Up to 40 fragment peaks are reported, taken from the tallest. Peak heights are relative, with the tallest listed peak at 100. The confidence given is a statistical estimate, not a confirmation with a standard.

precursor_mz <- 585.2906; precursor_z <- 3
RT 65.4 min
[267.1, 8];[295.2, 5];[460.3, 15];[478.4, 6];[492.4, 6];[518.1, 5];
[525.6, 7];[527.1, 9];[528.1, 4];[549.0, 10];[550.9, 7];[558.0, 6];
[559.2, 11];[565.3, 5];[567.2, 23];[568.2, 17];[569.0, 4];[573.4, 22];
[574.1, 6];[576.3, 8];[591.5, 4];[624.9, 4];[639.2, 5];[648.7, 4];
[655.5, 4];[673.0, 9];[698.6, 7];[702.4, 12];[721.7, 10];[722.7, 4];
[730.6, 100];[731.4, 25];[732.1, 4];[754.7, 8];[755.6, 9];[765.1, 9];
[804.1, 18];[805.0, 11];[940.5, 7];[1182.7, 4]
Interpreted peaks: a2 (267.1); b2 (295.2); y4-H2O (460.3); y4 (478.4); y9++ (492.4); y10++ (549.0); b10-H2O++ or y5-H2O (573.4); y5 (591.5); y12++ (673.0); y13-H2O++ or y13-NH3++ (721.7); y13++ (730.6); y14++ (804.1)
First choice: FFDTM[Oxidation]IAAHLLESSR - high, 99%
Chemical formula: C78H120N20O24S
Monoisotopic mass: 1752.8505 Da
Error: -0.3 ppm
Share of listed intensity explained: 48%
Backbone bonds with an ion: 7 of 14
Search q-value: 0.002
Measured neutral mass: 1752.850 Da
Order not fixed by the main ion series: T4-M5, A7-L10, E12-R15

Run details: The sample: run type: fraction series; organism: Methanosaeta and Candidatus Velamenicoccus archaeovorus (enrichment culture); material: cells; medium: methanogenic medium with limonene as carbon source; fraction: gel slice 01. Proteins were cut into peptides with trypsin. Peptides were fragmented with CID and the spectra were recorded on LTQ Orbitrap Velos. Fragments were measured at unit resolution, so match them within 0.5 m/z.